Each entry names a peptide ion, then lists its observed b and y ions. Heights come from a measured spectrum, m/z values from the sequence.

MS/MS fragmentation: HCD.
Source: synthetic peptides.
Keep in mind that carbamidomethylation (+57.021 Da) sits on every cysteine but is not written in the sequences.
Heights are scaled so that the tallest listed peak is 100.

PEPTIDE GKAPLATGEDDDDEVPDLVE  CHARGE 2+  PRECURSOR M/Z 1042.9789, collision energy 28
148.060 Th, 7 = y1; 186.124 Th, 7 = b2; 247.129 Th, 13 = y2; 257.161 Th, 4 = b3; 360.213 Th, 5 = y3
467.298 Th, 7 = b5; 475.240 Th, 2 = y4; 538.335 Th, 10 = b6; 572.293 Th, 100 = y5; 639.382 Th, 6 = b7
671.361 Th, 6 = y6; 707.802 Th, 6 = b14(2+); 757.336 Th, 15 = b15(2+); 805.863 Th, 5 = b16(2+); 825.446 Th, 5 = b9
919.918 Th, 15 = b18(2+); 940.473 Th, 5 = b10; 969.452 Th, 7 = b19(2+); 1055.500 Th, 7 = b11; 1170.527 Th, 5 = b12
1285.554 Th, 7 = b13; 1414.597 Th, 16 = b14; 1513.665 Th, 85 = b15; 1725.745 Th, 3 = b17

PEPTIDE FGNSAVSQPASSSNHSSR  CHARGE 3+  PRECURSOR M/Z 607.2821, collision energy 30
175.119 Th, 5 = y1; 205.097 Th, 12 = b2; 262.151 Th, 3 = y2; 319.140 Th, 13 = b3; 349.183 Th, 6 = y3
406.172 Th, 5 = b4; 431.194 Th, 8 = y8(2+); 477.209 Th, 7 = b5; 486.242 Th, 4 = y4; 515.239 Th, 100 = y10(2+)
576.278 Th, 6 = b6; 579.268 Th, 4 = y11(2+); 622.784 Th, 36 = y12(2+); 663.310 Th, 4 = b7; 672.319 Th, 30 = y13(2+)
687.317 Th, 6 = y6; 707.837 Th, 20 = y14(2+); 751.353 Th, 13 = y15(2+); 774.349 Th, 14 = y7; 808.375 Th, 6 = y16(2+)
836.885 Th, 10 = y17(2+); 861.381 Th, 17 = y8; 932.418 Th, 8 = y9; 1029.471 Th, 65 = y10; 1244.561 Th, 3 = y12

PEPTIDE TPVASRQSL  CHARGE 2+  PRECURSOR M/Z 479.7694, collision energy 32
132.102 Th, 2 = y1; 199.108 Th, 15 = b2; 219.134 Th, 2 = y2; 298.176 Th, 6 = b3; 369.213 Th, 2 = b4
370.706 Th, 1 = b7(2+); 414.222 Th, 2 = b8(2+); 429.246 Th, 38 = y8(2+); 503.294 Th, 3 = y4; 590.326 Th, 23 = y5
612.346 Th, 1 = b6; 661.363 Th, 100 = y6; 760.431 Th, 66 = y7; 857.484 Th, 12 = y8

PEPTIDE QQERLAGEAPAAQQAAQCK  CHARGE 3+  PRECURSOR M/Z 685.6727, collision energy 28
147.113 Th, 4 = y1; 257.124 Th, 3 = b2; 307.143 Th, 14 = y2; 353.171 Th, 1 = y6(2+); 363.698 Th, 2 = b6(2+)
392.209 Th, 1 = b7(2+); 417.200 Th, 5 = y7(2+); 435.202 Th, 8 = y3; 452.719 Th, 4 = y8(2+); 456.730 Th, 14 = b8(2+)
492.249 Th, 26 = b9(2+); 506.239 Th, 19 = y4; 536.764 Th, 100 = y10(2+); 540.775 Th, 11 = b10(2+); 542.268 Th, 1 = b4
572.282 Th, 12 = y11(2+); 576.294 Th, 16 = b11(2+); 577.276 Th, 27 = y5; 611.812 Th, 9 = b12(2+); 655.352 Th, 2 = b5
675.842 Th, 4 = b13(2+); 705.335 Th, 22 = y6; 726.389 Th, 5 = b6; 739.871 Th, 7 = b14(2+); 775.390 Th, 5 = b15(2+)
783.411 Th, 1 = b7; 810.908 Th, 2 = b16(2+); 833.393 Th, 23 = y7; 835.426 Th, 2 = y16(2+); 874.937 Th, 2 = b17(2+)
899.947 Th, 4 = y17(2+); 904.431 Th, 23 = y8; 912.453 Th, 19 = b8; 975.468 Th, 14 = y9; 983.490 Th, 61 = b9
1072.520 Th, 34 = y10; 1143.557 Th, 2 = y11; 1151.580 Th, 5 = b11; 1222.617 Th, 6 = b12; 1350.676 Th, 1 = b13

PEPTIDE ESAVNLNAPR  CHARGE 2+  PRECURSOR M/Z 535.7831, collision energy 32
175.119 Th, 4 = y1; 217.082 Th, 8 = b2; 272.172 Th, 19 = y2; 285.672 Th, 1 = y5(2+); 288.119 Th, 17 = b3
342.693 Th, 1 = y6(2+); 343.209 Th, 18 = y3; 387.187 Th, 2 = b4; 392.227 Th, 1 = y7(2+); 427.746 Th, 1 = y8(2+)
457.252 Th, 44 = y4; 471.262 Th, 1 = y9(2+); 501.230 Th, 1 = b5; 570.336 Th, 36 = y5; 614.314 Th, 1 = b6
684.379 Th, 100 = y6; 783.447 Th, 25 = y7; 799.394 Th, 1 = b8; 854.484 Th, 16 = y8; 941.516 Th, 3 = y9

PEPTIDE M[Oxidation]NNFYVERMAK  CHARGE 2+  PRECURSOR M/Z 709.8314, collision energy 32
147.113 Th, 26 = y1; 218.150 Th, 13 = y2; 262.086 Th, 57 = b2; 349.190 Th, 5 = y3; 376.129 Th, 36 = b3
448.737 Th, 3 = y7(2+); 505.292 Th, 22 = y4; 522.271 Th, 5 = y8(2+); 523.197 Th, 23 = b4; 535.740 Th, 9 = b8(2+)
579.292 Th, 11 = y9(2+); 634.334 Th, 41 = y5; 636.314 Th, 10 = y10(2+); 733.403 Th, 59 = y6; 896.466 Th, 100 = y7
1043.534 Th, 57 = y8; 1070.472 Th, 4 = b8; 1157.577 Th, 34 = y9; 1201.513 Th, 2 = b9; 1271.620 Th, 11 = y10

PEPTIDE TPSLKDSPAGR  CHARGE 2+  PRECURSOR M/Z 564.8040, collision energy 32
175.119 Th, 28 = y1; 199.108 Th, 35 = b2; 286.140 Th, 20 = b3; 303.178 Th, 4 = y3; 365.696 Th, 27 = y7(2+)
399.224 Th, 11 = b4; 422.238 Th, 13 = y8(2+); 465.754 Th, 55 = y9(2+); 487.262 Th, 68 = y5; 514.280 Th, 100 = y10(2+)
527.319 Th, 7 = b5; 602.289 Th, 91 = y6; 642.346 Th, 12 = b6; 729.378 Th, 4 = b7; 730.384 Th, 62 = y7
843.468 Th, 33 = y8; 930.500 Th, 51 = y9; 1027.553 Th, 4 = y10

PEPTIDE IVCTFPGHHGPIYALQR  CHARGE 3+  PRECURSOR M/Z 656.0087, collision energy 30
175.119 Th, 12 = y1; 213.160 Th, 25 = b2; 303.178 Th, 2 = y2; 373.190 Th, 7 = b3; 416.262 Th, 2 = y3
474.238 Th, 2 = b4; 487.299 Th, 6 = y4; 527.793 Th, 14 = y9(2+); 596.323 Th, 17 = y10(2+); 624.833 Th, 5 = y11(2+)
650.362 Th, 8 = y5; 673.360 Th, 100 = y12(2+); 746.894 Th, 40 = y13(2+); 797.418 Th, 29 = y14(2+); 860.499 Th, 15 = y7
877.433 Th, 98 = y15(2+); 917.520 Th, 48 = y8; 926.967 Th, 18 = y16(2+); 1054.579 Th, 32 = y9; 1191.638 Th, 2 = y10
1248.660 Th, 2 = y11; 1345.712 Th, 9 = y12

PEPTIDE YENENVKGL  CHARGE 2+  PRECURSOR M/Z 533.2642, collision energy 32
132.102 Th, 10 = y1; 189.123 Th, 23 = y2; 293.113 Th, 76 = b2; 317.218 Th, 93 = y3; 387.211 Th, 2 = y7(2+)
407.156 Th, 10 = b3; 416.287 Th, 20 = y4; 467.717 Th, 2 = b8(2+); 530.330 Th, 26 = y5; 536.199 Th, 6 = b4
650.242 Th, 7 = b5; 659.372 Th, 18 = y6; 749.310 Th, 10 = b6; 773.415 Th, 100 = y7; 902.458 Th, 42 = y8
934.427 Th, 4 = b8

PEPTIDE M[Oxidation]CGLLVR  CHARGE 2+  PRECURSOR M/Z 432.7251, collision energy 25
175.119 Th, 19 = y1; 274.187 Th, 37 = y2; 308.073 Th, 23 = b2; 359.207 Th, 4 = y6(2+); 365.095 Th, 9 = b3
387.271 Th, 34 = y3; 478.179 Th, 5 = b4; 500.355 Th, 19 = y4; 557.377 Th, 100 = y5; 591.263 Th, 4 = b5
690.331 Th, 2 = b6; 717.408 Th, 35 = y6